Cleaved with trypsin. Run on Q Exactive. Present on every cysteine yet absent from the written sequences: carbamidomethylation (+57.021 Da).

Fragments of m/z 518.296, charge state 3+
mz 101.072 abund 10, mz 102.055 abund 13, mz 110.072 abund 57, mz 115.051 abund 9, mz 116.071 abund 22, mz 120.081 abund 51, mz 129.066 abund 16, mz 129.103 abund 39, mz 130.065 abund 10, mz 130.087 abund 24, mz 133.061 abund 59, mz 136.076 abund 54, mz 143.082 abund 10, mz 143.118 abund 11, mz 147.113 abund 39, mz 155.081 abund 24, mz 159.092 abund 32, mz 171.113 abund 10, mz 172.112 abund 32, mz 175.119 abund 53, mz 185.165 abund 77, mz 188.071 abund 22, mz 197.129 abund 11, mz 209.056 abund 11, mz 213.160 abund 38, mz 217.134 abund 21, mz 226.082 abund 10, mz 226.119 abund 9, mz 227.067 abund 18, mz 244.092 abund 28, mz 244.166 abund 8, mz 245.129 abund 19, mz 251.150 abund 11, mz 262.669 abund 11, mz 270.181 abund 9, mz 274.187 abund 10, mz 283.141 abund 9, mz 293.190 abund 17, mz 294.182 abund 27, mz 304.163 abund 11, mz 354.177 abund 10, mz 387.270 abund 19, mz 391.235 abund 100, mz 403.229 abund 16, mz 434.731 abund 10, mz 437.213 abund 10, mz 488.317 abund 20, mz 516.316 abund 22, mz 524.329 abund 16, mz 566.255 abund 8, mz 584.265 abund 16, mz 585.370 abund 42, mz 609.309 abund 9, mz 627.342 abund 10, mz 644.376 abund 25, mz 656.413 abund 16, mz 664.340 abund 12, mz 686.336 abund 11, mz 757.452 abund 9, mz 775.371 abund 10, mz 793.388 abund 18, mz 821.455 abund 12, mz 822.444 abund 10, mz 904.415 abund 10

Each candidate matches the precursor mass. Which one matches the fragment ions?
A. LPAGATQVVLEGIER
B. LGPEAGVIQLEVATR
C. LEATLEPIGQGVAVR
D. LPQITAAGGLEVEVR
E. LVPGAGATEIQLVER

Which one? E, LVPGAGATEIQLVER. Count of matched b and y ions: 2 for A, 2 for B, 2 for C, 3 for D and 7 for E.

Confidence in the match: confident
Fragment ions:
185.165: a2
175.119: y1
213.160: b2
644.376: y5
516.316: y4
403.229: y3
102.055: imm(E)
304.163: y2
101.072: imm(Q)
627.342: y5-17
757.452: y6